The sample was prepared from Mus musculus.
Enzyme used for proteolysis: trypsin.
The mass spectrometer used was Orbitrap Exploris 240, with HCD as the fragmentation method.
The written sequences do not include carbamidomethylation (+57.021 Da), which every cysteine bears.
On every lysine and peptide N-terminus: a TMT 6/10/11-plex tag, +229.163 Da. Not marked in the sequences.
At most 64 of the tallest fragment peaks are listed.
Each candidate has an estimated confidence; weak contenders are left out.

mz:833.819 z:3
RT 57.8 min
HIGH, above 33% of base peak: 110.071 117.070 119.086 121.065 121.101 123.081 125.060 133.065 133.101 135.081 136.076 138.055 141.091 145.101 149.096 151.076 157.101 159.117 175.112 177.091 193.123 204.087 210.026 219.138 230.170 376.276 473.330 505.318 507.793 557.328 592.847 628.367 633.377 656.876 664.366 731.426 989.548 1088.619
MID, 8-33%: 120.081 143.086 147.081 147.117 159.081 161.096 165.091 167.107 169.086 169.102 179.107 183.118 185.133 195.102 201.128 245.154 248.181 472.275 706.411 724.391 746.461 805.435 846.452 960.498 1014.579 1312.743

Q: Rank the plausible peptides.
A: RLSVEEAVAAGVVGGEIQEK (prob. 0.99)

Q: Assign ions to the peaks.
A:
* 376.276 = y(1)
* 505.318 = y(2)
* 633.377 = y(3)
* 746.461 = y(4)
* 989.548 = y(7)
* 1088.619 = y(8)
* 472.275 = b(6)++
* 1014.579 = b(7)
* 507.793 = b(7)++
* 557.328 = b(8)++
* 592.847 = b(9)++
* 628.367 = b(10)++
* 1312.743 = b(11)
* 656.876 = b(11)++
* 706.411 = b(12)++
* 230.170 = intact tag

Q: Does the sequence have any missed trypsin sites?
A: The count is 1, after R1.

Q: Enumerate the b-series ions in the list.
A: b6, b7, b8, b9, b10, b11 and b12.